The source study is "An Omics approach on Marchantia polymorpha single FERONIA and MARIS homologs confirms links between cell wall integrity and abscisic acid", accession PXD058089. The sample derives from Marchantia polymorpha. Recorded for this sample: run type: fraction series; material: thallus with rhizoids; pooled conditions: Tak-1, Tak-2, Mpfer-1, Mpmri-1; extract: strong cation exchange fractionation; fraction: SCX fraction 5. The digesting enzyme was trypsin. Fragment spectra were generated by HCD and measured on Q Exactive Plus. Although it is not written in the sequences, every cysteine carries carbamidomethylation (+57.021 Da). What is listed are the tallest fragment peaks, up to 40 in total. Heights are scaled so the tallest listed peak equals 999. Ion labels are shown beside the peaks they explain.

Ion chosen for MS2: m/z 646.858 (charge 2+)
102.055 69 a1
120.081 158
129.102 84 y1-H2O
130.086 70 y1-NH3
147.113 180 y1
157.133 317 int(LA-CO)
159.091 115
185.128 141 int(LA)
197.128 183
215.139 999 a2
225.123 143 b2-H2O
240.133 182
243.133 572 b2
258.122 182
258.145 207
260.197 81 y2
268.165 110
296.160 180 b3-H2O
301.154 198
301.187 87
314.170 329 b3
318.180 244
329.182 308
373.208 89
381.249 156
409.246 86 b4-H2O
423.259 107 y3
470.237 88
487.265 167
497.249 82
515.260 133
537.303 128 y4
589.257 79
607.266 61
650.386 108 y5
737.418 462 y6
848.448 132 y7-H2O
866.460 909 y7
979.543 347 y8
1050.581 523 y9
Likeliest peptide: ELAIESLNYLK (near certain, 99%)
Modified residues: none | Chemical formula: C59H97N13O19 | Calculated monoisotopic mass: 1291.7024 Da | Bond coverage: 9 of 10 | Taxon: Marchantia polymorpha | Precursor neutral mass: 1291.701 Da | Order taken from the database: E1-L2